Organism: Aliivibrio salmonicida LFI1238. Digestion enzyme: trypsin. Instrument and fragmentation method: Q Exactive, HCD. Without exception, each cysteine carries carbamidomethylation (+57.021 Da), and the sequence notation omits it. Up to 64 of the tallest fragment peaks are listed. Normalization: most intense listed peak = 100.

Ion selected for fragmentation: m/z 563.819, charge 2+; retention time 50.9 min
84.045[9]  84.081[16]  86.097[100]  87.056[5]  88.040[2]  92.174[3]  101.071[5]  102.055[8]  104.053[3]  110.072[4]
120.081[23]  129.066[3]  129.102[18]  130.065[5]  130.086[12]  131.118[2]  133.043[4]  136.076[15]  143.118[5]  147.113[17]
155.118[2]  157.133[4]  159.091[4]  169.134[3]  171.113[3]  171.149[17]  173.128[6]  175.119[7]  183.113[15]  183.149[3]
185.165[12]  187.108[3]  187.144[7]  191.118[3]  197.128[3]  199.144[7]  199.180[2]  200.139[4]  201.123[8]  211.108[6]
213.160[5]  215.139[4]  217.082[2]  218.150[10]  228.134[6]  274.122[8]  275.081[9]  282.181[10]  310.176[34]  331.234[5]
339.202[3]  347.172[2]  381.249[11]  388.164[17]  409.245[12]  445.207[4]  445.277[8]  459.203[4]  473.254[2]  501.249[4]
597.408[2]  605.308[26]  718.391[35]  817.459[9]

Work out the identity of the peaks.
86.097 -> Imm-L/I | 718.391 -> y6 | 310.176 -> b3 | 605.308 -> y5 | 129.102 -> y1-H2O | 388.164 -> internal-LCN | 147.113 -> y1 | 171.149 -> internal-VV-CO | 84.081 -> Imm-K-NH3 | 183.113 -> a2 | 130.086 -> y1-NH3 | 185.165 -> internal-VL-CO | 409.245 -> b4 | 381.249 -> a4 | 282.181 -> a3 | 218.150 -> y2 | 84.045 -> a1 | 275.081 -> internal-CN | 817.459 -> y7 | 274.122 -> internal-LC | 201.123 -> y2-NH3 | 445.277 -> y4 | 199.144 -> internal-VV | 228.134 -> internal-NL | 211.108 -> b2 | 101.071 -> Imm-Q | 87.056 -> Imm-N | 331.234 -> y3 | 213.160 -> internal-VL | 200.139 -> y2-H2O | 133.043 -> Imm-C(cam) | 459.203 -> internal-CNLA | 501.249 -> internal-LCNL

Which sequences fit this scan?
[Gln->pyro-Glu]-QVVVLCNLAK
How sure: very strong
Also possible: none in contention

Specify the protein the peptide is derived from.
tRNA-binding protein (VSAL_II1003, B6ESR2), residues 62 to 71.

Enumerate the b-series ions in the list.
b2, b3 and b4.

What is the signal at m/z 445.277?
The peak at m/z 445.277 comes from y4, that is, the last 4 residues (NLAK), charge 1+.

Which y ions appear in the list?
y1, y2, y3, y4, y5, y6 and y7.